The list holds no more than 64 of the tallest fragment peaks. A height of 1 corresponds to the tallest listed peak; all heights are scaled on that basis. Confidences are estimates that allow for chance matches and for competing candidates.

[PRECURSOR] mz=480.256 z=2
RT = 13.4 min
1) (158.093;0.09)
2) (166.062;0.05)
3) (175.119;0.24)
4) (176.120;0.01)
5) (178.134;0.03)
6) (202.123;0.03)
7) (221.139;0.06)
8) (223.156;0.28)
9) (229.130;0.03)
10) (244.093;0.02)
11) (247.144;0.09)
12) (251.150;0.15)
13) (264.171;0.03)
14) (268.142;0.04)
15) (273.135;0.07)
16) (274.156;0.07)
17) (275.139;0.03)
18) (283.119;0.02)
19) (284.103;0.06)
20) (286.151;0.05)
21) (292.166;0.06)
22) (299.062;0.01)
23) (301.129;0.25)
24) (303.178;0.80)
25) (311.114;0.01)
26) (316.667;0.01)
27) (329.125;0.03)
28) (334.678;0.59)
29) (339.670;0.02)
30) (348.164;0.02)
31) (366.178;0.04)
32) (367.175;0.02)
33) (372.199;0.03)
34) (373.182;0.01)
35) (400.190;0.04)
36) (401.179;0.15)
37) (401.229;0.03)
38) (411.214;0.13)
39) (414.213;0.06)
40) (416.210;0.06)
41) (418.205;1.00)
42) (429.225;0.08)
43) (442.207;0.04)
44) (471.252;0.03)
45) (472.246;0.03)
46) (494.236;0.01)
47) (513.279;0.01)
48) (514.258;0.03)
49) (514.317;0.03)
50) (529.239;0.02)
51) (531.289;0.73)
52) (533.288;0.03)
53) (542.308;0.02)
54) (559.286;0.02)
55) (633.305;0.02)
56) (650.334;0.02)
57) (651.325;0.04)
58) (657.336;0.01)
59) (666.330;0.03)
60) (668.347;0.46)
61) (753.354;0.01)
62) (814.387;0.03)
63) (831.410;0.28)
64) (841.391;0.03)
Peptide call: KYHIDGAR (confidence 99%)
Molecular formula: C42H66N14O12
Monoisotopic mass: 958.4985 Da
Explained intensity: 89%
Backbone bonds with an ion: 6 of 7
Protein: Lymphocyte cytosolic protein 2 (LCP2, Q13094)
Position in protein: 38-45
Organism: Homo sapiens
Observed mass: 958.497 Da
Assignments:
y1-NH3: 158.093
y1: 175.119
int. HI-CO: 223.156
y2-NH3: 229.130
int. DGA: 244.093
int. HI: 251.150
a2: 264.171
int. YH-CO: 273.135
b2-H2O: 274.156
b2-NH3: 275.139
y3-NH3: 286.151
b2: 292.166
int. YH: 301.129
y3: 303.178
y6^2: 334.678
int. HID: 366.178
y4-H2O: 400.190
y4-NH3: 401.179
a3: 401.229
b3-H2O: 411.214
int. YHI: 414.213
y7^2: 416.210
y4: 418.205
b3: 429.225
precursor-H2O^2: 471.252
y5-H2O: 513.279
y5-NH3: 514.258
a4: 514.317
int. YHID: 529.239
y5: 531.289
b4: 542.308
y6-H2O: 650.334
y6-NH3: 651.325
b5: 657.336
y6: 668.347
y7-NH3: 814.387
y7: 831.410

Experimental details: Sample source (organism): Homo sapiens. HEK293T cells expressing GAG-bait fusions plus VSV-G and tagged VSV-G; released virus-like particles purified by single-step antibody capture; proteins digested and analysed by LC-MS/MS on a Q Exactive. Sample conditions: strain: HEK293T; material: virus-like particles; genotype: GAG-unrelated bait (control). Proteolytic enzyme: trypsin. Frag. method: HCD.